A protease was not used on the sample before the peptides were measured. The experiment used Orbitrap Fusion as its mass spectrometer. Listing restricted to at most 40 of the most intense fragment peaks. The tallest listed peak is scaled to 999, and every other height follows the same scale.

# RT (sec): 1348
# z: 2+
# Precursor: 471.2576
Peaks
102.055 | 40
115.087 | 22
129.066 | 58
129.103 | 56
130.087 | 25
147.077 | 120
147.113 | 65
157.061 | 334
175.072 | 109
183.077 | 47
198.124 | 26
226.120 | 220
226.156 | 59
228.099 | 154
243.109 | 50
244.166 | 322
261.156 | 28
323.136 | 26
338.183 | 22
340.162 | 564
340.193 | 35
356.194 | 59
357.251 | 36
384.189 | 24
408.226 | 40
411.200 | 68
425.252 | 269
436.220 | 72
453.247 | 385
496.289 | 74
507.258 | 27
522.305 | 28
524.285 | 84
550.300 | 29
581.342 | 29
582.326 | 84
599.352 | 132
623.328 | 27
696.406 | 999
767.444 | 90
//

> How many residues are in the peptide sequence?
The peptide is 9 residues long.

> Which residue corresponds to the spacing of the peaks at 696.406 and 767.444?
Gap 71.038: alanine (A), residue mass 71.037.

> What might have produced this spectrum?
SSAPQNIPK
Probability correct: 99%

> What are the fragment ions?
147.113 y1 +K; 244.166 y2 +P; 357.251 y3 +I; 599.352 y5 +QN; 696.406 y6 +P; 767.444 y7 +A; 175.072 b2 +SS; 129.103 y1-H2O; 130.087 y1-NH3; 226.156 y2-H2O; 582.326 y5-NH3; 340.193 y6-NH3 2+; 157.061 b2-H2O; 228.099 b3-H2O; 147.077 a2; 198.124 internal-PQ-CO; 226.120 internal-PQ; 243.109 internal-QN; 340.162 internal-PQN; 356.194 internal-QNI; 384.189 internal-SAPQ; 411.200 internal-APQN; 453.247 internal-PQNI; 550.300 internal-PQNIP

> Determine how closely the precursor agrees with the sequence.
Theoretical m/z = 471.2562, thus error = +3.0 ppm.

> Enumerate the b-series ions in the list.
b2.